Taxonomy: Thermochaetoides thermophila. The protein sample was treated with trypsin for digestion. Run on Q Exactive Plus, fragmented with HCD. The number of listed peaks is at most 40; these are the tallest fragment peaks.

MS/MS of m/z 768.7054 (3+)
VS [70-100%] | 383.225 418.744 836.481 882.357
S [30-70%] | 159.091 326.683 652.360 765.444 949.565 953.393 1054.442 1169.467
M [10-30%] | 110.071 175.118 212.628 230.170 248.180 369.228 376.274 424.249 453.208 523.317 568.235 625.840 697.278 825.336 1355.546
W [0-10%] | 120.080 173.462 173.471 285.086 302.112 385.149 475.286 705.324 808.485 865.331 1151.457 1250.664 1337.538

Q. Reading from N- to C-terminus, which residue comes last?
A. R, that is, arginine.

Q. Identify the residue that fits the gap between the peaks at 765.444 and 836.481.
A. The two peaks differ by 71.037; this matches alanine (A), residue mass 71.037.

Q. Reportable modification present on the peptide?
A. Yes, list a TMT 6/10/11-plex tag on the N-terminus and carbamidomethylation on H1.

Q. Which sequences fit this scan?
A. [TMT6plex]-H[Carbamidomethyl]VELALWDTAGQEDYDR (fairly confident)

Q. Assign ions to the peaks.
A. {"b5": 836.481, "b5++": 418.744, "y7": 882.357, "b4++": 383.225, "b6": 949.565, "b3++": 326.683, "W immonium": 159.091, "y10": 1169.467, "y9": 1054.442, "y8": 953.393, "b4": 765.444, "b3": 652.360, "y1": 175.118, "y11": 1355.546, "y3": 453.208, "b1++": 212.628, "y5": 697.278, "intact tag": 230.170, "y4": 568.235, "b2": 523.317, "b1": 424.249, "y6": 825.336, "b8++": 625.840, "H immonium": 110.071, "b6++": 475.286, "y10-H2O": 1151.457, "internal-WD": 302.112, "y7-NH3": 865.331, "a5": 808.485, "b8": 1250.664, "y11-H2O": 1337.538}

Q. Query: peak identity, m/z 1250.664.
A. Assignment for m/z 1250.664: b8, i.e. the first 8 residues (HVELALWD), charge 1+.

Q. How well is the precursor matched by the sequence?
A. Theory gives m/z 768.7080; the error is then -3.4 ppm.

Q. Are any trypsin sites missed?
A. Count: 0.